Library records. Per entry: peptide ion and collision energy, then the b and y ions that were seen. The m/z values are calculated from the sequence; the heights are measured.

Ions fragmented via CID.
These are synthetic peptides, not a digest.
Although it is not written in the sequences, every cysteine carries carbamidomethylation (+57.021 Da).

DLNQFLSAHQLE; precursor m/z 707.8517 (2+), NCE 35
* 1267.6429/0.08 = b11
* 1186.5851/0.03 = y10
* 1154.5588/0.10 = b10
* 1072.5422/0.05 = y9
* 1026.5004/0.07 = b9
* 944.4836/0.20 = y8
* 889.4414/0.09 = b8
* 818.4043/0.06 = b7
* 797.4152/0.27 = y7
* 731.3723/0.31 = b6
* 684.3311/0.74 = y6
* 650.3383/0.04 = y11++
* 634.3251/1.00 = b11++
* 618.2882/0.19 = b5
* 597.2991/0.13 = y5
* 593.7962/0.15 = y10++
* 577.7831/0.25 = b10++
* 536.7747/0.05 = y9++
* 526.2620/0.27 = y4
* 471.2198/0.06 = b4
* 389.2031/0.02 = y3
* 343.1612/0.02 = b3
* 261.1445/0.03 = y2
* 229.1183/0.01 = b2

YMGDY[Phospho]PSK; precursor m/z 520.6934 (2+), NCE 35
* 894.2739/0.01 = b7
* 877.3162/0.06 = y7
* 746.2756/1.00 = y6
* 710.1891/0.03 = b5
* 689.2542/0.03 = y5
* 574.2272/0.13 = y4
* 467.1595/0.10 = b4
* 439.1617/0.03 = y7++
* 352.1326/0.01 = b3
* 331.1976/0.03 = y3
* 295.1111/0.15 = b2

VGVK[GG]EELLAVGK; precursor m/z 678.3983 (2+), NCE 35
* 1256.7208/0.01 = y11
* 1209.6837/0.10 = b11
* 1199.6995/0.01 = y10
* 1152.6624/0.66 = b10
* 1100.6310/0.19 = y9
* 1053.5939/0.28 = b9
* 982.5568/0.32 = b8
* 869.4727/0.15 = b7
* 858.4931/0.76 = y8
* 756.3887/0.11 = b6
* 729.4505/0.27 = y7
* 628.8641/0.44 = y11++
* 627.3461/0.19 = b5
* 605.3455/0.09 = b11++
* 600.4079/1.00 = y6
* 576.8348/0.05 = b10++
* 550.8192/0.93 = y9++
* 527.3006/0.02 = b9++
* 498.3035/0.28 = b4
* 491.7820/0.02 = b8++
* 487.3239/0.24 = y5
* 429.7502/0.04 = y8++
* 378.6980/0.01 = b6++
* 374.2398/0.32 = y4
* 303.2027/0.18 = y3
* 300.7076/0.02 = y6++
* 256.1656/0.02 = b3
* 204.1343/0.17 = y2

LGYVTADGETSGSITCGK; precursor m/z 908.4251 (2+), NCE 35
* 1669.7374/0.04 = b17
* 1612.7159/0.07 = b16
* 1482.6741/0.09 = y15
* 1452.6853/0.12 = b15
* 1383.6056/0.97 = y14
* 1351.6376/0.16 = b14
* 1282.5580/0.68 = y13
* 1238.5536/0.09 = b13
* 1211.5209/1.00 = y12
* 1151.5215/0.07 = b12
* 1096.4939/0.97 = y11
* 1094.5000/0.14 = b11
* 1039.4724/0.22 = y10
* 1007.4680/0.15 = b10
* 851.8831/0.07 = y17++
* 823.3723/0.21 = y16++
* 809.3822/0.67 = y8
* 777.3777/0.10 = b8
* 741.8407/0.14 = y15++
* 722.3502/0.63 = y7
* 720.3563/0.36 = b7
* 692.3065/0.10 = y14++
* 665.3287/0.19 = y6
* 641.7827/0.03 = y13++
* 606.2640/0.07 = y12++
* 605.3293/0.17 = b6
* 578.2966/0.20 = y5
* 548.7506/0.02 = y11++
* 534.2922/0.11 = b5
* 520.2399/0.03 = y10++
* 465.2126/0.60 = y4
* 455.7186/0.02 = y9++
* 433.2445/0.14 = b4
* 364.1649/0.23 = y3
* 334.1761/0.16 = b3